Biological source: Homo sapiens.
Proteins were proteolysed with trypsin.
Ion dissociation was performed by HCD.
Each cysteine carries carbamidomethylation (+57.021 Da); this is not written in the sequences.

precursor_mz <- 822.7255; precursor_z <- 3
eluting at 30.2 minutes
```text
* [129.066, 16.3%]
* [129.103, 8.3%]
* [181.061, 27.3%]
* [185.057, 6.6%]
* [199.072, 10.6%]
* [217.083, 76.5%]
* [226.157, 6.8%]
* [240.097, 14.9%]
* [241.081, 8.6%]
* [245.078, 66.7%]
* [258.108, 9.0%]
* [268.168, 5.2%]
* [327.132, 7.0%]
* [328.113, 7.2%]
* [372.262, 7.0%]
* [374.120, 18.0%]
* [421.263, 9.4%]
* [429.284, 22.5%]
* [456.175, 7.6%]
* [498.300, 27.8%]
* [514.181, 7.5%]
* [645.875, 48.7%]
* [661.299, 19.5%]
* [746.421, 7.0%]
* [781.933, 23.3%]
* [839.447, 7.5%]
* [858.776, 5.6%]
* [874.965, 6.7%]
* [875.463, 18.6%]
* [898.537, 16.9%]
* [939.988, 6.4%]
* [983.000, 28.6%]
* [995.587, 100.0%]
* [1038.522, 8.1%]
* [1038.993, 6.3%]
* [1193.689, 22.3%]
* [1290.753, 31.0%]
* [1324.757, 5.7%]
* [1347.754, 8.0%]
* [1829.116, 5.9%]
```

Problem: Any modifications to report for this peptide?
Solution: No, none to report.

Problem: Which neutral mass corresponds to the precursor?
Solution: Mass (neutral) 2465.155 Da, computed as (m/z − 1.00728) × 3.

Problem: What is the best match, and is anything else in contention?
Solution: DEEQSEADAGSGPPTPGPTTLGPKK (near certain)

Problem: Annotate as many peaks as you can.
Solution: 129.07 -> int(AG) | 129.10 -> y1-18 | 217.08 -> a2 | 226.16 -> int(PK) | 240.10 -> int(EQ-18) | 245.08 -> b2 | 258.11 -> int(EQ) | 268.17 -> int(LGP) | 372.26 -> y3 | 374.12 -> b3 | 421.26 -> y8(2+) | 429.28 -> y4 | 498.30 -> y10(2+) | 645.88 -> y13(2+) | 746.42 -> y16(2+) | 781.93 -> y17(2+) | 839.45 -> y18(2+) | 874.97 -> y19(2+) | 898.54 -> y9 | 983.00 -> y21(2+) | 995.59 -> y10 | 1038.52 -> y22-17(2+) | 1193.69 -> y12 | 1290.75 -> y13 | 1347.75 -> y14

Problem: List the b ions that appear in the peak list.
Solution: b2 and b3.

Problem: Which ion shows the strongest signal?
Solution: The ion y10 gives the peak at m/z 995.587; it corresponds to the last 10 residues (PGPTTLGPKK), charge 1+.